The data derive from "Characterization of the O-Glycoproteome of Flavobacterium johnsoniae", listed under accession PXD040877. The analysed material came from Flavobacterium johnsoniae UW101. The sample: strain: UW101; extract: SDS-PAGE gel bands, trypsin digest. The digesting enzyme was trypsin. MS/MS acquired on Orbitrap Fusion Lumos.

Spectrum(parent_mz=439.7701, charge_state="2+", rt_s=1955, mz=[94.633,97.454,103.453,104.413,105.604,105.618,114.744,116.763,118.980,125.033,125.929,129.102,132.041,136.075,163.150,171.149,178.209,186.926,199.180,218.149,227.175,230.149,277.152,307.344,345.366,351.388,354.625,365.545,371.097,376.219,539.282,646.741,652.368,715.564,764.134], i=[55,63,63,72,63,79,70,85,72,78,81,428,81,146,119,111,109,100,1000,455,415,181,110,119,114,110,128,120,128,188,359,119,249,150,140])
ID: LLLYGTKA, almost certain, 98%
Formula: C42H71N9O11 | Precursor error: -1.9 ppm | Cleavages seen: 4 of 7 | Protein: Trans-aconitate 2-methyltransferase (Fjoh_3939, A5FCX3) | Protein positions: 248-255 | Species: Flavobacterium johnsoniae
Ions assigned: 136.08 is Imm-Y; 199.18 is a2; 218.15 is y2; 227.18 is b2; 230.15 is int(TK); 277.15 is int(LY); 376.22 is y4; 539.28 is y5; 652.37 is y6